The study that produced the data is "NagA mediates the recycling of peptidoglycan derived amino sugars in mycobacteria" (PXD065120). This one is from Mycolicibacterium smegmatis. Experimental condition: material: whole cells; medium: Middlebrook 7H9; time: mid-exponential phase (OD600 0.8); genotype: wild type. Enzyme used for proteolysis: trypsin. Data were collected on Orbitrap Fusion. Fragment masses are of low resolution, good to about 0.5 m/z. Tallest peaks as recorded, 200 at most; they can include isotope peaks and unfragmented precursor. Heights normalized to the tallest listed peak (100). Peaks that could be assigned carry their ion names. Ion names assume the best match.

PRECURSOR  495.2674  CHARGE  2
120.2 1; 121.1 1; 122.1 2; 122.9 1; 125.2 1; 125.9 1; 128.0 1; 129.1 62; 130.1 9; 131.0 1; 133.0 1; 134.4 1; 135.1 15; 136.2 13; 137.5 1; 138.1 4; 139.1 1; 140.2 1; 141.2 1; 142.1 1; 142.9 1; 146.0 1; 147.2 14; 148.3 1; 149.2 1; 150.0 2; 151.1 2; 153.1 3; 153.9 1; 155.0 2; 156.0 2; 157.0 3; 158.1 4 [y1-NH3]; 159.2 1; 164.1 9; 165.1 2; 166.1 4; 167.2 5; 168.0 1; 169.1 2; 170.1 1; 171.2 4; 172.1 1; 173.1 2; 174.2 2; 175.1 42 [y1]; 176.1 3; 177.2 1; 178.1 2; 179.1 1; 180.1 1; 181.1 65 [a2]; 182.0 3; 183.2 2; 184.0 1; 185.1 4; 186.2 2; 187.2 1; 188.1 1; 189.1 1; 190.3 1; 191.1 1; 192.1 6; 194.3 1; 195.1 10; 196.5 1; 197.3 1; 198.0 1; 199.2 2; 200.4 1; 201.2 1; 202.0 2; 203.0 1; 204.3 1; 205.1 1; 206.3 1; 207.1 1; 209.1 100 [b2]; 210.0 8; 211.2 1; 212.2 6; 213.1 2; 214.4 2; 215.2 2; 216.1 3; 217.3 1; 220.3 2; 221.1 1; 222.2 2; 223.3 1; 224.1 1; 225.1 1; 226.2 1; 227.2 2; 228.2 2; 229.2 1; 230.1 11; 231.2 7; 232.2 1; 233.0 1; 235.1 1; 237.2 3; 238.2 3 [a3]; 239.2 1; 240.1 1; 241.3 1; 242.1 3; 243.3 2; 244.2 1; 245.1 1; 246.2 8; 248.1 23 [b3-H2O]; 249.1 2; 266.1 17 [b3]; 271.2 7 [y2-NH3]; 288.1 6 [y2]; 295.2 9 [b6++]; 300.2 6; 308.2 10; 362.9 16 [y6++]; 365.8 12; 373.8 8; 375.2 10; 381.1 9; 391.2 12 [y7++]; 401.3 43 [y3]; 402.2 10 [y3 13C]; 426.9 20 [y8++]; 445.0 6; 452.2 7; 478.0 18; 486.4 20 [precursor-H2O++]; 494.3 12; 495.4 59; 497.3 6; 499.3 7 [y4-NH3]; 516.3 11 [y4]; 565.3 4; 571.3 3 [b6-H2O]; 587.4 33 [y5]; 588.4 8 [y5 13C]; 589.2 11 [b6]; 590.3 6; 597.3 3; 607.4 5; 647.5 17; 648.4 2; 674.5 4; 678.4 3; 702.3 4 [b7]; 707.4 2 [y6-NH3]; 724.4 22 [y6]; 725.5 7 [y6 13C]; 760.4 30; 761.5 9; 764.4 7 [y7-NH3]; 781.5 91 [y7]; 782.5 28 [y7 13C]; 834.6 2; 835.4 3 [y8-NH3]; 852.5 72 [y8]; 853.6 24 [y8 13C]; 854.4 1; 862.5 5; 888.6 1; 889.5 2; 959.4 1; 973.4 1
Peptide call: HAGHADIIR (very strong, 99%)
Elemental formula: C42H68N16O12 | Monoisotopic mass: 988.5203 Da | Mass error: -0.0 ppm | Explained intensity: 57% | Bond coverage: 8 of 8